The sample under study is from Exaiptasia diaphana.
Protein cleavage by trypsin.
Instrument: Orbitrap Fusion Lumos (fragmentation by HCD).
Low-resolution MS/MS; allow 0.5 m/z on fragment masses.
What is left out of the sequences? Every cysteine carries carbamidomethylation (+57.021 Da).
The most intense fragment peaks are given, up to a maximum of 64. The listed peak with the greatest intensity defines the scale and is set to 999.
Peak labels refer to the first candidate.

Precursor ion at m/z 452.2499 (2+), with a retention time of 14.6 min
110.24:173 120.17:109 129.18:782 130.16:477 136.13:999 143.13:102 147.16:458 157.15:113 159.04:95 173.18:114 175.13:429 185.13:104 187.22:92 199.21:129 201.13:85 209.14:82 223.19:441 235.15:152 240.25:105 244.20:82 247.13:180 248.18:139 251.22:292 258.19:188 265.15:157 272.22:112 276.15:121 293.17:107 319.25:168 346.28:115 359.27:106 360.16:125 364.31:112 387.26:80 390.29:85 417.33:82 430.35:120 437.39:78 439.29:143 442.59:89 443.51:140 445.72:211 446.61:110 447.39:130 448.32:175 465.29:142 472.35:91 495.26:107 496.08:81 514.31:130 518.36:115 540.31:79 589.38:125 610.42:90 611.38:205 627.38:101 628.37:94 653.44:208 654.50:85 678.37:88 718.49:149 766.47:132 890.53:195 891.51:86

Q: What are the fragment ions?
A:
147.16 y1
276.15 y2
439.29 y3
540.31 y4
653.44 y5
766.47 y6
251.22 b2
364.31 b3
465.29 b4
129.18 y1-18
258.19 y2-18
346.28 b3-18
447.39 b4-18
610.42 b5-18
223.19 a2
437.39 a4
443.51 precursor-18^2
136.13 immonium Y
654.50 y5+i

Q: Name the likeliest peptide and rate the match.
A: {"HILTYEK": 0.99}

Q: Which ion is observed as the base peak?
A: What appears at m/z 136.13 is immonium Y, namely the immonium ion of tyrosine.

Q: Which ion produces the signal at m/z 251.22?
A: Ion b2 is the peak at m/z 251.22: the first 2 residues (HI), charge 1+.

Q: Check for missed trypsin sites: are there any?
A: No site was missed.